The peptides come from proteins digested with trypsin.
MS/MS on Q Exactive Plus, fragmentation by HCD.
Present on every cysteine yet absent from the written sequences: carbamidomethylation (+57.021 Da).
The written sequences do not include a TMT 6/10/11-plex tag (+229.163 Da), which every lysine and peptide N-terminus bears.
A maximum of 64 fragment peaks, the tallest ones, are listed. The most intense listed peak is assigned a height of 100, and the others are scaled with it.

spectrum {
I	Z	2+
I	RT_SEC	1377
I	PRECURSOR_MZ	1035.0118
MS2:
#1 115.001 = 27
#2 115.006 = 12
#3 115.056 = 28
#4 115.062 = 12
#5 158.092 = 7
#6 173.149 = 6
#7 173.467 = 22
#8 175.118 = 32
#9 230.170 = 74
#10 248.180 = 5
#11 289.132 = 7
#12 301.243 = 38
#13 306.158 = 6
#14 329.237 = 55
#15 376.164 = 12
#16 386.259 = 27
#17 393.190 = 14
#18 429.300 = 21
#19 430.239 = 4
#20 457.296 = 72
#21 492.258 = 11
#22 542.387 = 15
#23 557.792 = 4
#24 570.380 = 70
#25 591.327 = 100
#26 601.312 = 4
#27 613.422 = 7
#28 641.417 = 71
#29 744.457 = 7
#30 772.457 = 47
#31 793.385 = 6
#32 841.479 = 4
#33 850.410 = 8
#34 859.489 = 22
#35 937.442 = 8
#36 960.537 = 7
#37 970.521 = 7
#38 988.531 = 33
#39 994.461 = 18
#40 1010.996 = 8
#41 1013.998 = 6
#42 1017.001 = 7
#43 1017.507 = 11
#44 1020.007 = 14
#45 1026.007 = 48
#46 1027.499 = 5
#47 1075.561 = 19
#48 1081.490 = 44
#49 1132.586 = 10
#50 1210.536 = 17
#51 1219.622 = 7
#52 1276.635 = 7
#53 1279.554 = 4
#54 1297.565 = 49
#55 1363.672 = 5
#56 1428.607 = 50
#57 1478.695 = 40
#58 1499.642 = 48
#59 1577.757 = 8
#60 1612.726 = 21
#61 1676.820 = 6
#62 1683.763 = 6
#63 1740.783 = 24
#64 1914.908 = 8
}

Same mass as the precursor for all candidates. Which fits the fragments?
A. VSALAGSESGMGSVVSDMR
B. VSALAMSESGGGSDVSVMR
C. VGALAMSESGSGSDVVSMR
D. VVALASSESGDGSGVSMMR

(C)
The b and y ion matches total 9 for A, 13 for B, 33 for C and 4 for D.

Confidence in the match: confident
Interpreted peaks: 175.12 is y1+ | 306.16 is y2+ | 393.19 is y3+ | 492.26 is y4+ | 591.33 is y5+ | 793.39 is y7+ | 850.41 is y8+ | 937.44 is y9+ | 994.46 is y10+ | 1081.49 is y11+ | 1210.54 is y12+ | 1297.57 is y13+ | 1428.61 is y14+ | 1499.64 is y15+ | 1612.73 is y16+ | 1683.76 is y17+ | 1740.78 is y18+ | 329.24 is b1+ | 386.26 is b2+ | 457.30 is b3+ | 570.38 is b4+ | 641.42 is b5+ | 772.46 is b6+ | 859.49 is b7+ | 988.53 is b8+ | 1075.56 is b9+ | 1132.59 is b10+ | 1219.62 is b11+ | 1276.64 is b12+ | 1363.67 is b13+ | 1478.70 is b14+ | 1577.76 is b15+ | 1676.82 is b16+ | 158.09 is y1-NH3+ | 289.13 is y2-NH3+ | 376.16 is y3-NH3+ | 1279.55 is y13-H2O+ | 841.48 is b7-H2O+ | 970.52 is b8-H2O+ | 301.24 is a1+ | 429.30 is a3+ | 542.39 is a4+ | 613.42 is a5+ | 744.46 is a6+ | 960.54 is a8+ | 1026.01 is precursor-H2O++ | 230.17 is intact tag